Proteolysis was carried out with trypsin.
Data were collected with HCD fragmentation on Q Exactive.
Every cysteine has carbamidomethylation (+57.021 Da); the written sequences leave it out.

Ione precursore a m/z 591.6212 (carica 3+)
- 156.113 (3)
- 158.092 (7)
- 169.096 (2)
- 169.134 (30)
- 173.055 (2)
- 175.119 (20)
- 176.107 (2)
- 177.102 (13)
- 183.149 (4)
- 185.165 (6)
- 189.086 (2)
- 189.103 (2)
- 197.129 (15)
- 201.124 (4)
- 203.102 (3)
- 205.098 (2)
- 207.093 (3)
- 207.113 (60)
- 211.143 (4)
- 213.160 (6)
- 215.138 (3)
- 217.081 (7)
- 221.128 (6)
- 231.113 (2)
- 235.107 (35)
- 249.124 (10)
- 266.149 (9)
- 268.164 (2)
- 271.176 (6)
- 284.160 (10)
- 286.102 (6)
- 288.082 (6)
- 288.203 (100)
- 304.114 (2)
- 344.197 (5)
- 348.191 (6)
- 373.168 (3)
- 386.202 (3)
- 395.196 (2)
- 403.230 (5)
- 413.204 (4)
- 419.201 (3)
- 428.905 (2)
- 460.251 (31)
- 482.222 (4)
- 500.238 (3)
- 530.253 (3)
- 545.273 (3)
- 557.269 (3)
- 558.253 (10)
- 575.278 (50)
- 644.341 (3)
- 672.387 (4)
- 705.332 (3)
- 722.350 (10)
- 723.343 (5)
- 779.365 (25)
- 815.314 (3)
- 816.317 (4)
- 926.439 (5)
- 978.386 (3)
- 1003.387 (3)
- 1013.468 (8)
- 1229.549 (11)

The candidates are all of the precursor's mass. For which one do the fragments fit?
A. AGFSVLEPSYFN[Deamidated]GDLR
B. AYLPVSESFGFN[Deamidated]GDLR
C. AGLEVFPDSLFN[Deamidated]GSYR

Result: B, AYLPVSESFGFN[Deamidated]GDLR. Matched b and y ions per candidate: 6 for A, 12 for B and 1 for C.

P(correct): 0.99
Peak labels:
y1-NH3	158.092
internal PV-CO	169.134
internal N[Deamidated]G	173.055
y1	175.119
internal FG-CO	177.102
internal LP-CO	183.149
internal SE-CO	189.086
internal PV	197.129
internal FG	205.098
a2	207.113
internal LP	211.143
internal SE	217.081
b2	235.107
internal PVS-H2O	266.149
y2-NH3	271.176
internal PVS	284.160
internal SES-H2O	286.102
internal N[Deamidated]GD	288.082
y2	288.203
internal SES	304.114
b3	348.191
y3-NH3	386.202
y3	403.230
internal PVSE	413.204
y4	460.251
internal PVSES	500.238
y5-H2O	557.269
y5-NH3	558.253
y5	575.278
y6	722.350
y7	779.365
y8	926.439
y9	1013.468
y11	1229.549